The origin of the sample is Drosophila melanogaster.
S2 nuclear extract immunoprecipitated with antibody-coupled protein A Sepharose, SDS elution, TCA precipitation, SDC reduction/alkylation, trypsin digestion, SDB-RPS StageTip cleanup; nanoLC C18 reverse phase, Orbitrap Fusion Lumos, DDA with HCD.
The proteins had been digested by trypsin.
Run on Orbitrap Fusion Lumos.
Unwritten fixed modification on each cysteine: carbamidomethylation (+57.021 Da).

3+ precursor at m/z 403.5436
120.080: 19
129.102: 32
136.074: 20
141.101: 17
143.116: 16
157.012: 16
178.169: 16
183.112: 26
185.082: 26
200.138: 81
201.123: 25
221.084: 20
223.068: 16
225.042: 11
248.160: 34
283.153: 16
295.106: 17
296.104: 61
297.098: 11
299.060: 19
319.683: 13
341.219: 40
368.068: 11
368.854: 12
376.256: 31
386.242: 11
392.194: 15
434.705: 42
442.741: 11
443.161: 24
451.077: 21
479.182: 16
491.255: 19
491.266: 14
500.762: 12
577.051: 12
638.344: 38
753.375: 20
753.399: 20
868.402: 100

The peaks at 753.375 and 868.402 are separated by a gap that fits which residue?
The gap amounts to 115.027; the matching residue is aspartate (D) at residue mass 115.027.

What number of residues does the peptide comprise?
10 residues in total.

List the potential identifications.
NILDDFDKTK, near certain

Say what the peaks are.
y2 at 248.160, y3 at 376.256, y5 at 638.344, y5 2+ at 319.683, y6 at 753.375, y7 at 868.402, y7 2+ at 434.705, y8 2+ at 491.255, b3 at 341.219, y1-H2O at 129.102, a2 at 200.138, imm F at 120.080

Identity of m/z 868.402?
m/z 868.402 is labelled y7, which refers to the last 7 residues (DDFDKTK), charge 1+.